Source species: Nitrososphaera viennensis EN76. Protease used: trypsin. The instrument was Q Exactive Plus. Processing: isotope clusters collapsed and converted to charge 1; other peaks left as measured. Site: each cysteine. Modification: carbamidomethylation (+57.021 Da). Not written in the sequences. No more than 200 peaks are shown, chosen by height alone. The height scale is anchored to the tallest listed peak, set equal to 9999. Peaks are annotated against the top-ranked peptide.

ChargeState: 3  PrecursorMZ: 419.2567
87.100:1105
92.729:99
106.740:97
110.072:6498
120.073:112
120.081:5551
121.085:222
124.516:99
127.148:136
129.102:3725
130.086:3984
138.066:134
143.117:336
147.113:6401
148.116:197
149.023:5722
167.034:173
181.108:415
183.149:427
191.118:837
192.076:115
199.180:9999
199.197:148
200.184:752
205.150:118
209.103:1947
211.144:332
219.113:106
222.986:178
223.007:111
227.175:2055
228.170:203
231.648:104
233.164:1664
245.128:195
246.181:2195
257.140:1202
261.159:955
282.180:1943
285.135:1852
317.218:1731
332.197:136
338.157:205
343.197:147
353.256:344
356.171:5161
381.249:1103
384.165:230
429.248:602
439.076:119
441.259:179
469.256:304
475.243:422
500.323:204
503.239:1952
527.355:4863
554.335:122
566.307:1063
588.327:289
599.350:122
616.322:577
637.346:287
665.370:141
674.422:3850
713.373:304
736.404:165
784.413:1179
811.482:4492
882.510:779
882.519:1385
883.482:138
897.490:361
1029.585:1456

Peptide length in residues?
Residues: 11.

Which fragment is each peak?
147.113	y1 +K
246.181	y2 +V
317.218	y3 +A
527.355	y5 +PI
674.422	y6 +F
811.482	y7 +H
882.519	y8 +A
1029.585	y9 +F
227.175	b2 +II
129.102	y1-18
130.086	y1-17
228.170	y2-18
199.180	a2
181.108	int. AH-28
183.149	int. PI-28
191.118	int. FA-28
209.103	int. AH
211.144	int. PI
219.113	int. FA
233.164	int. IF-28
245.128	int. FP
257.140	int. HF-28
261.159	int. IF
282.180	int. PIA
285.135	int. HF
332.197	int. IFA
356.171	int. FAH
381.249	int. PIAV
429.248	int. FPIA
469.256	int. IFAH
503.239	int. FAHF
110.072	H immonium
120.081	F immonium
121.085	F immonium iso1
148.116	y1 iso1
200.184	a2 iso1

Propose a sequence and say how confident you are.
IIFAHFPIAVK, probability 0.99

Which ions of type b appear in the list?
b2.